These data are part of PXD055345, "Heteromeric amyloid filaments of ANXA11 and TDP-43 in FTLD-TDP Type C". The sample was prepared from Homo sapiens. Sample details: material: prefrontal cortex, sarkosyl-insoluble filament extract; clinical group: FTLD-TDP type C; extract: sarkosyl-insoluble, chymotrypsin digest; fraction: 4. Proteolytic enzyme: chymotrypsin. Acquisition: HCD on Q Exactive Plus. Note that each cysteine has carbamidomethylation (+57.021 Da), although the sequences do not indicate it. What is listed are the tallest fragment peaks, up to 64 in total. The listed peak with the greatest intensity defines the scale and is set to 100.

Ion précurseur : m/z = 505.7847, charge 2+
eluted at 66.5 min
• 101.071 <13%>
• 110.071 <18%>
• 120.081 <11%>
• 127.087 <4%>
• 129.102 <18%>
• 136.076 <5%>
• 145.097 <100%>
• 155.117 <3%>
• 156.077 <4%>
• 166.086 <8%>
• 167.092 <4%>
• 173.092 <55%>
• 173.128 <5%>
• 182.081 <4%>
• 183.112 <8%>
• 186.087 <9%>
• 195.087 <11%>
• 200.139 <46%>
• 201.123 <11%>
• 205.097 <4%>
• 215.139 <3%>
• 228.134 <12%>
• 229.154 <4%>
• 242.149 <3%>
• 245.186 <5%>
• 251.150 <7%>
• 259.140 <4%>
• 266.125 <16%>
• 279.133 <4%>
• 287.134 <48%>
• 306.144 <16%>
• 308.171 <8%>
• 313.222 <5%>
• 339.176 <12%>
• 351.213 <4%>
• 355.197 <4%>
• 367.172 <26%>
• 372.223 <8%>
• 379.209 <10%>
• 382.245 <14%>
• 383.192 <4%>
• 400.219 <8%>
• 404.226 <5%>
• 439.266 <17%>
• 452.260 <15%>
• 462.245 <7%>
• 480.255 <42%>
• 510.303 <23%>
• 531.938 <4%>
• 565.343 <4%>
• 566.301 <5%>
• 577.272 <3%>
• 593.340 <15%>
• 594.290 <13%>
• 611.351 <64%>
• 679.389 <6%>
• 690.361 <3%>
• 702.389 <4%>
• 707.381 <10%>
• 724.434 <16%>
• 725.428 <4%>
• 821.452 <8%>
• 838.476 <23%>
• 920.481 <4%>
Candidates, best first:
1. TANITAGHLL, probability 99%
Theoretical neutral mass: 1009.5556 Da
Error: -0.8 ppm
Intensity explained: 68%
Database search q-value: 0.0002
Protein: ATP synthase F(0) complex subunit a (MT-ATP6, P00846)
Position in protein: 161-170
Taxon: Homo sapiens
Order taken from the database: T1-A2
Peak labels: imm(H) (110.07); a2 (145.10); internal-GH-28 (167.09); b2 (173.09); internal-AN (186.09); internal-GH (195.09); internal-NI-28 (200.14); internal-IT (215.14); internal-NI (228.13); y2 (245.19); internal-HL (251.15); a3 (259.14); internal-AGH (266.13); b3 (287.13); internal-GHL (308.17); internal-TAGH (367.17); a4 (372.22); internal-AGHL (379.21); y3 (382.25); b4-17 (383.19); b4 (400.22); y4 (439.27); y5 (510.30); y6-18 (593.34); y6 (611.35); y7 (724.43); y8-17 (821.45); y8 (838.48)